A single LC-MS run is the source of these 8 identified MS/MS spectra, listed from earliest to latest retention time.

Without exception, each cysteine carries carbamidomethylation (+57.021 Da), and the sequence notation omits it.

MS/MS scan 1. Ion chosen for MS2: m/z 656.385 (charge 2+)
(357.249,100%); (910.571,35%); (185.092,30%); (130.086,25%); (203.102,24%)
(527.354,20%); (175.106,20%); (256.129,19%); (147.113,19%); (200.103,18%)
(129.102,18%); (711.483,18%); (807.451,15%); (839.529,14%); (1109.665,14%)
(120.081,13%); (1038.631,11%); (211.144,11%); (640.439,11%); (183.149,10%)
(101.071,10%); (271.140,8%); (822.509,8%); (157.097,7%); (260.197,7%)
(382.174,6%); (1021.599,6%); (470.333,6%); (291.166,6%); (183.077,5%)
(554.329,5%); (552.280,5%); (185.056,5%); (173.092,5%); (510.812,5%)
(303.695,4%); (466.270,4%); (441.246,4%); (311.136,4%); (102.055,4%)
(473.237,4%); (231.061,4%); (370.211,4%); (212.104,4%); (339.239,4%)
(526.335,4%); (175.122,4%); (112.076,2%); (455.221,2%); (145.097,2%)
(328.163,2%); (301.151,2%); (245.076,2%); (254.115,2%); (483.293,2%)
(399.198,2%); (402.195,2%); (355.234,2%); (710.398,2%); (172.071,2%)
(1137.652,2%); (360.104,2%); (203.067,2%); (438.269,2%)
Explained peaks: y1 147.113 | y2 260.197 | y3 357.249 | y4 470.333 | y5 527.354 | y6 640.439 | y8 839.529 | y9 910.571 | y10 1038.631 | y11 1109.665 | b2 203.102 | b4 402.195 | b5 473.237 | y1-H2O 129.102 | y1-NH3 130.086 | y3-H2O 339.239 | y8-NH3 822.509 | y10-NH3 1021.599 | b2-H2O 185.092 | b3-H2O 256.129 | b5-H2O 455.221 | a2 175.106 | internal TA-CO 145.097 | internal TA 173.092 | internal IP-CO 183.149 | internal AQ 200.103 | internal IP 211.144 | internal AQA 271.140 | internal TAQ 301.151 | internal QAQ 328.163 | internal ALGI 355.234 | internal QALG 370.211 | internal AQAQ 399.198 | imm(Q) 101.071
First choice: TTAQAQALGIPLK (confidence 0.99)
Neutral mass: 1310.755 Da

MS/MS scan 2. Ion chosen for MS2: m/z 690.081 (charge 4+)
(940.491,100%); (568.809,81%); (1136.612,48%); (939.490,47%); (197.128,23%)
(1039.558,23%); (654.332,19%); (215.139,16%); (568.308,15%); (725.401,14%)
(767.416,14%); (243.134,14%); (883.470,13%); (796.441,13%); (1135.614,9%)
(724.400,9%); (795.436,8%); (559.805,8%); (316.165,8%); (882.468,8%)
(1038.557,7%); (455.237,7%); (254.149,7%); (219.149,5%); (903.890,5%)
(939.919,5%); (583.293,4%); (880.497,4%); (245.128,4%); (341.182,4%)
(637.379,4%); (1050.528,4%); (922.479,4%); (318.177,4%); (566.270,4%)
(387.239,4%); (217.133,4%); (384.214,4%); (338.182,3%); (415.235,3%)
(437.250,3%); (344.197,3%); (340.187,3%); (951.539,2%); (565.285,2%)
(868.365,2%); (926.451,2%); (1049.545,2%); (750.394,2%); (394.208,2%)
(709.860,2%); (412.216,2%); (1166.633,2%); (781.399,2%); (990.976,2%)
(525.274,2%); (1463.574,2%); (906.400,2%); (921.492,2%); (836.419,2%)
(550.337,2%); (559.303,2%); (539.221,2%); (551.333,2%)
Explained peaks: y3 318.177 | y4 455.237 | y5 583.293 | y6 654.332 | y7 767.416 | y7^2 384.214 | y8 880.497 | y9 951.539 | y12 1166.633 | y14^2 709.860 | y18^2 926.451 | y19^2 990.976 | b3 316.165 | b4 415.235 | b9 906.400 | b17^2 868.365 | b18^2 903.890 | y5-NH3 566.270 | y7-NH3 750.394 | y17-NH3^2 836.419 | a4 387.239
First choice: APFVGTGM(+15.99)EYQAAHDSGAAIIAQHNGK (confidence 0.90)
Neutral mass: 2756.295 Da

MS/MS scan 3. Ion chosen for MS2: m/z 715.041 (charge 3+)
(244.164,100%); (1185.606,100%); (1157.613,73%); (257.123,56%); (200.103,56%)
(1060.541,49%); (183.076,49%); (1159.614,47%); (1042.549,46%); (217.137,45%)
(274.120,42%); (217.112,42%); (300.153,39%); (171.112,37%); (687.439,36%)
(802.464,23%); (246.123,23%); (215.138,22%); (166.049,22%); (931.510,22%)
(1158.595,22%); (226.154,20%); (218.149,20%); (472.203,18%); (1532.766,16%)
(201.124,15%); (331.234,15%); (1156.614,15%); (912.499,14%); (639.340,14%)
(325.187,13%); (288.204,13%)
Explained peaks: y2 218.149 | y3 331.234 | y6 687.439 | y7 802.464 | y8 931.510 | y9 1060.541 | y10 1159.614 | b2 200.103 | b3 257.123 | y2-NH3 201.124 | y9-H2O 1042.549 | b2-NH3 183.076 | internal GIE 300.153
First choice: AQGIEIGDSLVEEDKLDIAK (confidence 0.90)
Neutral mass: 2142.101 Da

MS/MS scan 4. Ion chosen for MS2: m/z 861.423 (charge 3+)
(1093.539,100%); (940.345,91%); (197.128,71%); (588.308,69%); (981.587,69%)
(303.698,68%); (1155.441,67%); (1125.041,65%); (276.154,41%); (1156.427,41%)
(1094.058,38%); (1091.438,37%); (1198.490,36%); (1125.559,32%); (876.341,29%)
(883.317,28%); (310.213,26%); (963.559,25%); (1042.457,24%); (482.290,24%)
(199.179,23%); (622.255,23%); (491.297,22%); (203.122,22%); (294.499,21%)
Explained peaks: y2 276.154 | y5 622.255 | y8 883.317 | y9 940.345 | y12 1155.441 | y22^2 1125.041 | y9-CH4SO 876.341 | y12-CH4SO 1091.438 | internal PVI 310.213
First choice: IGYPVIVRPAFTLGGTGGGM(+15.99)CADEK (confidence 0.90)
Neutral mass: 2581.247 Da

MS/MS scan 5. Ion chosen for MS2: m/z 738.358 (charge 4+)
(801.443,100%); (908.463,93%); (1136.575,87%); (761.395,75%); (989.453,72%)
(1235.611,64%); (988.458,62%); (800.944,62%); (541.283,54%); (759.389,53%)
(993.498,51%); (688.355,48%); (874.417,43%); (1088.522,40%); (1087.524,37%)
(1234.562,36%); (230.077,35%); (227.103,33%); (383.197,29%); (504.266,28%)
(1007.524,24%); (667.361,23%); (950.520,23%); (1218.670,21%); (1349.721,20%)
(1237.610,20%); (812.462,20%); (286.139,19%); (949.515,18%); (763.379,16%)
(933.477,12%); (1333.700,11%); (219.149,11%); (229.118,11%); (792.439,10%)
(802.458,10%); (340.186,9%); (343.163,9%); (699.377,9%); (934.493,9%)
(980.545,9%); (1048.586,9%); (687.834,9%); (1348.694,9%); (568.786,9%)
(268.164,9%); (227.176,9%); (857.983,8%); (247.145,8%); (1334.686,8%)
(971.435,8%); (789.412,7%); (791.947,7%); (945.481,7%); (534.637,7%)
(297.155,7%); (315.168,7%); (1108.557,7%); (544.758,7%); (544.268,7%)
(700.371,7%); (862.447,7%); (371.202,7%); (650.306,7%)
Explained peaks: y5 541.283 | y6 688.355 | y7 759.389 | y8 874.417 | y9 988.458 | y10 1087.524 | y10^2 544.268 | b2 230.077 | b12^2 687.834 | y9-NH3 971.435 | internal LGD 286.139 | internal PEL 340.186 | internal LGDG 343.163 | y9+i 989.453 | y10+i 1088.522
First choice: NDPELGKYWASLGDGIFVNDAFGTAHR (confidence 0.90)
Neutral mass: 2949.403 Da

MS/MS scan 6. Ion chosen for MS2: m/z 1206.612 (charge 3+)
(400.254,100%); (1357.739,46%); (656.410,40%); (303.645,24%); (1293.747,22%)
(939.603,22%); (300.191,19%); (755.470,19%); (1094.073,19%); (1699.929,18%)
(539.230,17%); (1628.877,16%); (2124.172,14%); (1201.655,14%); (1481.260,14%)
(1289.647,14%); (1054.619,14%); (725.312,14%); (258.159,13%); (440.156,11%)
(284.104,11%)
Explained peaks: y4 400.254 | y6 656.410 | y7 755.470 | y9 939.603 | y10 1054.619 | y11 1201.655 | y13 1357.739 | y16 1628.877 | y17 1699.929 | y21^2 1094.073 | y28^2 1481.260 | b3 300.191 | y13-CH4SO 1293.747
First choice: TVVWNGPMGVFENPDFQAGTIGVM(+15.99)DAIVKQPGVK (confidence 0.90)
Neutral mass: 3616.814 Da

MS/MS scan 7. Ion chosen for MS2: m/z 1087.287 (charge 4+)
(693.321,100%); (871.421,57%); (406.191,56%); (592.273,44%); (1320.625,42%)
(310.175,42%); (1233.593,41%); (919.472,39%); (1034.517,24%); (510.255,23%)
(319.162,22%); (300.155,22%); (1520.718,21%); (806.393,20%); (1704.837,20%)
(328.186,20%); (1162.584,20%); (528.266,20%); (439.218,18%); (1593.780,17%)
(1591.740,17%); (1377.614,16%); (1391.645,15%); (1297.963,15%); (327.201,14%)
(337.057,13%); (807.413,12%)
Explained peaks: y3 319.162 | y4 406.191 | y5 592.273 | y6 693.321 | y7 806.393 | y8 919.472 | y9 1034.517 | y10 1162.584 | y11 1233.593 | y12 1320.625 | y14 1520.718 | y15 1591.740 | y16 1704.837 | b3 328.186 | b5 528.266 | b3-H2O 310.175 | b4-H2O 439.218 | b5-H2O 510.255 | internal VEA 300.155 | internal PTK 327.201
First choice: EVVEAMCENTERPVIFPISNPTKLAEASAQDLITWSDGK (confidence 0.90)
Neutral mass: 4345.119 Da

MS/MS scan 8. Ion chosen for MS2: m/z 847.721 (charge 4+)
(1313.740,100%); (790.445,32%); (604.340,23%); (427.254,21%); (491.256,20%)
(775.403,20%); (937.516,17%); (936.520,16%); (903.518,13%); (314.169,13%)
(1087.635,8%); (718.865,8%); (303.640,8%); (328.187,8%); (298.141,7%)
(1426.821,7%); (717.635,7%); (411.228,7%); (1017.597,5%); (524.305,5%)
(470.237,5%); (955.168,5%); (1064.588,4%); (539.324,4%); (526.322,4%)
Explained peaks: y5 491.256 | y6 604.340 | y8 790.445 | y9 903.518 | y11 1087.635 | y13 1313.740 | y14 1426.821 | b4 427.254 | b5 526.322 | internal PEA 298.141 | internal VDV 314.169 | internal IVD 328.187 | internal PEALL 524.305
First choice: VIVDVPLMQTDKPFSYKIPEALLSVITAGSR (confidence 0.90)
Neutral mass: 3386.855 Da

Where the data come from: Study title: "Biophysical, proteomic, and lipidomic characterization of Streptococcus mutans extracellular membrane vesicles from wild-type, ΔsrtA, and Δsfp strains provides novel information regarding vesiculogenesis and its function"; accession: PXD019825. Source species: Streptococcus mutans serotype C. Streptococcus mutans wild type and deletion mutants of sortase A and the 4'-phosphopantetheinyl transferase Sfp were compared. These runs are the proteomes of cytoplasmic membrane preparations from each strain. The design tests how the gene deletions change the membrane proteome. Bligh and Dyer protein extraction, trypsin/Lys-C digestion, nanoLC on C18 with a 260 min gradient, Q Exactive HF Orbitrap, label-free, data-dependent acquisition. Recorded for this sample: material: cytoplasmic membrane; medium: Terleckyj defined medium; genotype: srtA deletion. Digestion: trypsin. Acquired on Q Exactive HF.